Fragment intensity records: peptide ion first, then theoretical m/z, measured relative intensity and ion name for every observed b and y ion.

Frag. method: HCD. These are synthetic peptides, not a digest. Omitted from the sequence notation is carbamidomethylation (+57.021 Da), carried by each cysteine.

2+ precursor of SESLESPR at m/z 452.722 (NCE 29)
175.119 60 y1
217.082 350 b2
272.172 60 y2
304.114 90 b3
359.204 200 y3
488.246 400 y4
601.330 210 y5
688.362 999 y6

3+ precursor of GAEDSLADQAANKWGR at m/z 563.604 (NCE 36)
129.066 559 b2
175.119 170 y1
232.140 350 y2
258.108 120 b3
330.682 20 y5^2
366.201 30 y6^2
373.135 60 b4
401.720 130 y7^2
418.220 569 y3
460.167 20 b5
465.749 260 y8^2
523.262 420 y9^2
546.315 310 y4
558.781 859 y10^2
615.323 220 y11^2
658.839 300 y12^2
660.358 490 y5
716.352 250 y13^2
731.395 999 y6
780.874 100 y14^2
802.432 989 y7
930.490 539 y8
1045.517 689 y9
1116.554 599 y10
1229.639 30 y11

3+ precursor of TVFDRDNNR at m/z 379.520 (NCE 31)
175.119 180 y1
201.123 110 b2
289.162 30 y2
337.670 150 y5^2
395.184 60 y6^2
403.205 70 y3
468.718 999 y7^2
518.252 180 y8^2

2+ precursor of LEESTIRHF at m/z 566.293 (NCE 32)
166.086 220 y1
243.134 480 b2
303.145 90 y2
445.230 130 y7^2
459.246 170 y3
483.754 70 b8^2
509.751 140 y8^2
572.330 120 y4
673.378 120 y5
760.410 589 y6
889.453 999 y7
1018.495 290 y8